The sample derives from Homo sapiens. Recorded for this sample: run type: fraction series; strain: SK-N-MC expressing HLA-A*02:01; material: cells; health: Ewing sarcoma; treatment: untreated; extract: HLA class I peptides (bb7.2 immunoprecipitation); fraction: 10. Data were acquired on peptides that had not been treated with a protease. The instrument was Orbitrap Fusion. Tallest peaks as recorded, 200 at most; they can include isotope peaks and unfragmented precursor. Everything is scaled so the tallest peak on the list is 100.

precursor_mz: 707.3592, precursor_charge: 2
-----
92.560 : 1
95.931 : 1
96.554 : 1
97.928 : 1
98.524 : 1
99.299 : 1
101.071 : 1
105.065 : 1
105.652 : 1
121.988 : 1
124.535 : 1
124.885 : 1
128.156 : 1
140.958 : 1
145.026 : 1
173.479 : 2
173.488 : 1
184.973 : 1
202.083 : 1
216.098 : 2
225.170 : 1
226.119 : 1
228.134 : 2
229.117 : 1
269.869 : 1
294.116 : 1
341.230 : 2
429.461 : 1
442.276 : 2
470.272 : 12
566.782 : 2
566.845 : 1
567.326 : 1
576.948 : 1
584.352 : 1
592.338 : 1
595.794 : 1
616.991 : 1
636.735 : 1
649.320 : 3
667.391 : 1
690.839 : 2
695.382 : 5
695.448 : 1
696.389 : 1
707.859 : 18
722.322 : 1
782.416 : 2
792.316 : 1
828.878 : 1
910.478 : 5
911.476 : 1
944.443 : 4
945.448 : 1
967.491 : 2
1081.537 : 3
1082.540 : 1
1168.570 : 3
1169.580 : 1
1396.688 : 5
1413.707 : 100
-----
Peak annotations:
944.443 → y_9
341.230 → b_3 +RLA
470.272 → b_4 +E
567.326 → b_5 +P
695.382 → b_6 +Q
782.416 → b_7 +S
910.478 → b_8 +Q
967.491 → b_9 +G
1081.537 → b_10 +N
1168.570 → b_11 +S
228.134 → y_2-H2O
229.117 → y_2-NH3
442.276 → a_4
667.391 → a_6
1413.707 → prec
101.071 → immonium Q
696.389 → b_6 13C
911.476 → b_8 13C
945.448 → y_9 13C
1082.540 → b_10 13C
1169.580 → b_11 13C
Best match: RLAEPQSQGNSQV
Conf.: 99%
Modified residues: none | Error: +2.2 ppm | Bonds covered: 9 of 12 | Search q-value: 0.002 | Protein match: ATP-binding cassette sub-family F member 3 (ABCF3, Q9NUQ8) | Protein positions: 73-85 | Organism: Homo sapiens | Observed mass: 1412.704 Da